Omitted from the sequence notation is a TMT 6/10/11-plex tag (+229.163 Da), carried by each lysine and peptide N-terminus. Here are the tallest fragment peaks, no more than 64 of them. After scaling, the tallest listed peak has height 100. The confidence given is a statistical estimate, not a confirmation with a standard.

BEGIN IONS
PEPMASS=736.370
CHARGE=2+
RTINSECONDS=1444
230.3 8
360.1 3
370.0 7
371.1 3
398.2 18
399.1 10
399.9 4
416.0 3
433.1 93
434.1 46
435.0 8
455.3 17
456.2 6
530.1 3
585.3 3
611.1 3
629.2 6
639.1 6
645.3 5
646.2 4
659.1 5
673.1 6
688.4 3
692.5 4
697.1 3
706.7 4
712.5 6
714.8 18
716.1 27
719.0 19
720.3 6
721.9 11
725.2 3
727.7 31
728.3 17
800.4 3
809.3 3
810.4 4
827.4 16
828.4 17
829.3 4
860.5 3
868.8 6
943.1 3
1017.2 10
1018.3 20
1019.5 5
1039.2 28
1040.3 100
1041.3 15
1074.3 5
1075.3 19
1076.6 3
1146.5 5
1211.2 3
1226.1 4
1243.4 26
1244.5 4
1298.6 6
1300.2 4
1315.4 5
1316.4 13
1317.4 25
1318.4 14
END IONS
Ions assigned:
* 370.0 = a(2)
* 398.2 = b(2)
* 433.1 = y(4)
* 455.3 = b(3)
* 456.2 = b(3) iso1
* 530.1 = y(5)-H2O
* 639.1 = b(5)
* 645.3 = y(6)
* 727.7 = parent-H2O^2
* 728.3 = parent-NH3^2
* 809.3 = b(7)-H2O
* 827.4 = b(7)
* 1017.2 = y(10)
* 1039.2 = b(9)
* 1074.3 = y(11)
Sequences that fit:
1) PAGPSTSPDGNSR: moderate
Measured neutral mass: 1470.725 Da

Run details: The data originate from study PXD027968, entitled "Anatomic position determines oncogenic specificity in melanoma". Organism: Homo sapiens. Experimental condition: strain: WM3918; material: melanoma cells; genotype: CRKL overexpression; extract: anti-V5 immunoprecipitation; multiplexed groups: V5-tagged CRKL bait (6 replicates) and untagged CRKL control (5 replicates). Digested with trypsin. Acquisition: CID on Orbitrap Fusion Lumos. Fragment tolerance: 0.5 m/z.